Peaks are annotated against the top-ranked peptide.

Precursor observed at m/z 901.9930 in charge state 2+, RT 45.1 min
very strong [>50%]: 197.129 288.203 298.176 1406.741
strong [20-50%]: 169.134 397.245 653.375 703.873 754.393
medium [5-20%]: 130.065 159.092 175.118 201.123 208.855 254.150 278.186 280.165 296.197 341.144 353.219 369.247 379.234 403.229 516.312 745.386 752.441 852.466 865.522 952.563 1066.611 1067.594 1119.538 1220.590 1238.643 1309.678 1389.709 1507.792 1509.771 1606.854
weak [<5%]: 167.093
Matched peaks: 169.134: a2 | 175.118: y1 | 197.129: b2 | 201.123: int VT | 278.186: b3-H2O | 280.165: int PVT-H2O | 288.203: y2 | 296.197: b3 | 298.176: int PVT | 341.144: int PAD(+57.02) | 369.247: a4 | 379.234: b4-H2O | 397.245: b4 | 403.229: y3 | 516.312: y4 | 653.375: y5 | 703.873: y12 2+ | 745.386: y13-H2O 2+ | 752.441: y6 | 754.393: y13 2+ | 852.466: y15 2+ | 865.522: y7 | 952.563: y8 | 1066.611: y9 | 1238.643: y10 | 1309.678: y11 | 1389.709: y12-NH3 | 1406.741: y12 | 1507.792: y13 | 1606.854: y14
Peptide call: VPVTPAD(+57.02)NSLVHLDLR
Estimated probability: 90%
PTMs: carbamidomethylation on D7
Error: +1.6 ppm
Share of listed intensity explained: 90%
Protein match: Major capsid protein (A0A8A6RLW5)
Protein positions: 255-270
Species: Megalocytivirus sp.
Neutral mass: 1801.971 Da
Residues the ladder does not order: none

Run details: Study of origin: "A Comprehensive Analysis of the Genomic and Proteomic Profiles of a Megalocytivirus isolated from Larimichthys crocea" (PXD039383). In terms of species, the sample is from Megalocytivirus sp. Genome sequencing and label-free proteomics of a megalocytivirus strain isolated from large yellow croaker, aimed at cataloguing the viral proteins. One run analyses the supernatant of virus-infected MFF-1 cells and one analyses sucrose-gradient purified virions. Sample details: strain: FD201807; material: purified virions; genome: OQ475017. The proteins were cleaved with trypsin. For these measurements the instrument was Q Exactive HF and fragmentation was done by HCD.